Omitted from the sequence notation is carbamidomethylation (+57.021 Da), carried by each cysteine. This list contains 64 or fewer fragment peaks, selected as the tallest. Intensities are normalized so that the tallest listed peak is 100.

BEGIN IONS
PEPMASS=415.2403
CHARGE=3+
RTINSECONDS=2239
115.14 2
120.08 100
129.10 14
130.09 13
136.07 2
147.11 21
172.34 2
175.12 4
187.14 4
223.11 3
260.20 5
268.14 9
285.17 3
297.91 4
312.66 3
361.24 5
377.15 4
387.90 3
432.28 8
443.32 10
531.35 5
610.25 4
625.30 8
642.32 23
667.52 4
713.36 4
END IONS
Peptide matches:
1) QRIEDAVATLK - 0.99
Modified residues: none
Share of listed intensity explained: 42%
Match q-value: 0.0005
Protein match: Chaperone protein DnaK (dnaK, A0AA87TFF2)
Protein positions: 556-566
Precursor neutral mass: 1242.699 Da
Order not fixed by the main ion series: Q1-R2, I3-D5
Annotated peaks: 129.10 y1-18, 130.09 y1-17, 147.11 y1, 260.20 y2, 268.14 b2-17, 285.17 b2, 312.66 b5-18(2+), 361.24 y3, 432.28 y4, 531.35 y5, 642.32 b5, 713.36 b6

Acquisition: Experimental condition: material: cell pellet. Proteins were proteolysed with trypsin. Tandem mass spectra were obtained on Q Exactive.